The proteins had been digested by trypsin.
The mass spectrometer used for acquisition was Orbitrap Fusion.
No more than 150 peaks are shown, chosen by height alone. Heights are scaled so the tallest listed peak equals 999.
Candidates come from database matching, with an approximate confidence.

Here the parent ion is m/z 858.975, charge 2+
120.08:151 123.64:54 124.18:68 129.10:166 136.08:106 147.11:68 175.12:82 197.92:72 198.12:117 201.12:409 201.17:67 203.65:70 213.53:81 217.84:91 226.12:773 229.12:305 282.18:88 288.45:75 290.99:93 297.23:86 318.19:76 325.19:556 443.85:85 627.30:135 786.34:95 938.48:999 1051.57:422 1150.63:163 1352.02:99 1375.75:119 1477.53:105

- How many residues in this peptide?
  15 residues.

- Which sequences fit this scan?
  DLLPQVLPTIYSETK
Certainty: 99%

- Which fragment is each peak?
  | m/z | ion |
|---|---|
| 938.48 | y8 |
| 226.12 | int PQ |
| 325.19 | int PQV |
| 1051.57 | y9 |
| 201.12 | a2 |
| 229.12 | b2 |
| 129.10 | y1-H2O |
| 1150.63 | y10 |
| 627.30 | y5 |
| 1375.75 | y12 |
| 198.12 | int PQ-CO |
| 136.08 | Y immonium |
| 147.11 | y1 |

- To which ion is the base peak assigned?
  m/z 938.48: y8, the last 8 residues (PTIYSETK), charge 1+.

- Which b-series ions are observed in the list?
  b2.

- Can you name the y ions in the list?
  y1, y5, y8, y9, y10 and y12.

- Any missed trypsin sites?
  No missed sites.